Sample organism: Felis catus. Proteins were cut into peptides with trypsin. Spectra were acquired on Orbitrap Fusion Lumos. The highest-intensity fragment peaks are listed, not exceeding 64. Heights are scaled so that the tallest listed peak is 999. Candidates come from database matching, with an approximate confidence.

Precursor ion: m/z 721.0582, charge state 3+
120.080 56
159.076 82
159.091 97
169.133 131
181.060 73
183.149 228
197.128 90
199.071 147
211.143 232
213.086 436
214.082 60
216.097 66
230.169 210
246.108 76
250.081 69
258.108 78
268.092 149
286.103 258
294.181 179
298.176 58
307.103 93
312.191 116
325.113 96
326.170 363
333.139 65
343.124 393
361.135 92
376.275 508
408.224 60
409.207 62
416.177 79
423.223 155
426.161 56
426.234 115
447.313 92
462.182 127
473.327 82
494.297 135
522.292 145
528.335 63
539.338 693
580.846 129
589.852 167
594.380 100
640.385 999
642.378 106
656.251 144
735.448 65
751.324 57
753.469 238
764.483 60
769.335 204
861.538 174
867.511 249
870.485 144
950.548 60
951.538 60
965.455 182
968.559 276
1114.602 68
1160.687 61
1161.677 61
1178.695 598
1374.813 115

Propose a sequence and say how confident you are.
[+42.0106]-SSSGTPDLPVPLTNLTYK[+229.1629], high, 99%

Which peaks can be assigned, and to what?
y3 (640.39) | y2 (539.34) | y8 (1178.70) | y1 (376.28) | internal-PD (213.09) | b4-H2O (343.12) | internal-PDL (326.17) | y6 (968.56) | b3-H2O (286.10) | y5 (867.51) | y4 (753.47) | internal-LP (211.14) | internal-LP-CO (183.15) | intact tag (230.17) | b8-H2O (769.34) | b10-H2O (965.46) | internal-PVP (294.18) | y8++ (589.85) | internal-PDLP (423.22) | b2-H2O (199.07) | internal-PDLPV (522.29) | b7-H2O (656.25) | internal-PV-CO (169.13) | y8-H2O++ (580.85) | b5 (462.18) | internal-PLT (312.19) | internal-PLTN (426.23) | y10 (1374.81) | b4 (361.14) | internal-PV (197.13) | internal-GT (159.08) | internal-SGT (246.11) | internal-TN (216.10) | a4 (333.14) | y8-NH3 (1161.68) | y8-H2O (1160.69) | y6-H2O (950.55) | y6-NH3 (951.54)

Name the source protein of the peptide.
Aldehyde dehydrogenase domain-containing protein (ALDH1A1, A0ABI7Y9T4), residues 2 to 19.

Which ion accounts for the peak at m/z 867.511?
m/z 867.511 is labelled y5, which refers to the last 5 residues (NLTYK), charge 1+.

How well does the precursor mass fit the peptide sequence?
The theoretical value, m/z 721.0578, yields a relative error of +0.5 ppm.